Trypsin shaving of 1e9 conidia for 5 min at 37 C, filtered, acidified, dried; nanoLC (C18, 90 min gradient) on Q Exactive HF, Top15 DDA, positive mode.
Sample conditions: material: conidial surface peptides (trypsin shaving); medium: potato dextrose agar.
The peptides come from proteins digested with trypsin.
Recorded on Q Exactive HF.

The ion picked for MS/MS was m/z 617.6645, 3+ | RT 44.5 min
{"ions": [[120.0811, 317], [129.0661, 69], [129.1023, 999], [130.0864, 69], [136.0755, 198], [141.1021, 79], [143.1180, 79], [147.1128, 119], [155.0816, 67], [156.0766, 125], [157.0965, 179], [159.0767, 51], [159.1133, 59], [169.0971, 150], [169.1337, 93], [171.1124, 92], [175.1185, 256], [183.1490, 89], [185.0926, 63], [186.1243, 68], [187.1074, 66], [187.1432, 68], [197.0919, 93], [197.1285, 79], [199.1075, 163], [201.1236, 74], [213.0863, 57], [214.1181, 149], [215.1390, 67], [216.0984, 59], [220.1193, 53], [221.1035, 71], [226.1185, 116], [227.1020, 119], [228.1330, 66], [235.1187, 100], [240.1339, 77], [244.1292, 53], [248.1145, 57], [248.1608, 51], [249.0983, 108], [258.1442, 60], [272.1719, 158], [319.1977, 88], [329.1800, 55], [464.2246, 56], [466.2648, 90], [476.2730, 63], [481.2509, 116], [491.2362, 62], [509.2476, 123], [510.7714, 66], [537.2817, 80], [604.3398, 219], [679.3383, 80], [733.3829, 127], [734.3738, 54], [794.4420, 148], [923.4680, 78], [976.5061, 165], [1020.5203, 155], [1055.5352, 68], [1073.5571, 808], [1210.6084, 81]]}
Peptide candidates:
1) GVLGSVQHPGSVEGASTLR	90%
Elemental formula: C78H131N25O27 | Monoisotopic mass: 1849.9646 Da | Mass error: +3.8 ppm | Bond coverage: 7 of 18 | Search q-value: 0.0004 | Neutral mass: 1849.972 Da | Termini: one end was not made by the enzyme | Order not shown by the fragments: G1-V2, L3-Q7, G10-V12, G14-L18
Interpreted peaks:
| m/z | ion |
|---|---|
| 175.1185 | y1 |
| 604.3398 | y6 |
| 733.3829 | y7 |
| 976.5061 | y10 |
| 1073.5571 | y11 |
| 537.2817 | y11++ |
| 1210.6084 | y12 |
| 157.0965 | b2 |
| 186.1243 | y3-H2O++ |
| 679.3383 | b15-H2O++ |
| 129.1023 | a2 |
| 216.0984 | GAS internal |
| 226.1185 | GSV-H2O internal |
| 240.1339 | LGS-H2O internal |
| 244.1292 | GSV internal |
| 258.1442 | LGS internal |